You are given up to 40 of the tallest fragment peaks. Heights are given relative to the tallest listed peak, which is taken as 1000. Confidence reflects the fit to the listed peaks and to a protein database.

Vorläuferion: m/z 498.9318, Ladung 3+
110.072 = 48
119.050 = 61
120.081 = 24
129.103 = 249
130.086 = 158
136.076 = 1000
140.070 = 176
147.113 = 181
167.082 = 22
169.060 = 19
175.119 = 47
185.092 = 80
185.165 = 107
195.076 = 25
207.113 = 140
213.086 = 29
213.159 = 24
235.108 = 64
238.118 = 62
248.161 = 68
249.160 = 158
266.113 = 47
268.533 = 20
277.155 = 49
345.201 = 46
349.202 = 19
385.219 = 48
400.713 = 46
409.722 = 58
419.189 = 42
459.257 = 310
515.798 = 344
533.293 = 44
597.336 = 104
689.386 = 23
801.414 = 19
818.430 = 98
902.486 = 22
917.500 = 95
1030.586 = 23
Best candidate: ETAYIVERPSTTK
Est. probability: 99%
Modifications: none
Error: +0.7 ppm
Bonds covered: 7 of 12
Precursor neutral mass: 1493.774 Da
Fragment matches:
* 129.10 = y1-H2O
* 130.09 = y1-NH3
* 136.08 = immonium Y
* 147.11 = y1
* 167.08 = internal PS-H2O
* 185.09 = internal PS
* 185.17 = internal IV-CO
* 207.11 = internal AY-CO
* 213.09 = b2-H2O
* 213.16 = internal IV
* 235.11 = internal AY
* 248.16 = y2
* 249.16 = internal YI-CO
* 277.16 = internal YI
* 345.20 = y6++
* 385.22 = internal VER
* 400.71 = y7-H2O++
* 409.72 = y7++
* 459.26 = y8++
* 515.80 = y9++
* 533.29 = y5
* 801.41 = y7-NH3
* 818.43 = y7
* 917.50 = y8
* 1030.59 = y9

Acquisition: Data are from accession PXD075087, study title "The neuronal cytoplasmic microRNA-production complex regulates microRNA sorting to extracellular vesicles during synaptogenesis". The biological source of the sample is Rattus norvegicus. The proteins had been digested by trypsin. Acquisition instrument: Q Exactive Plus.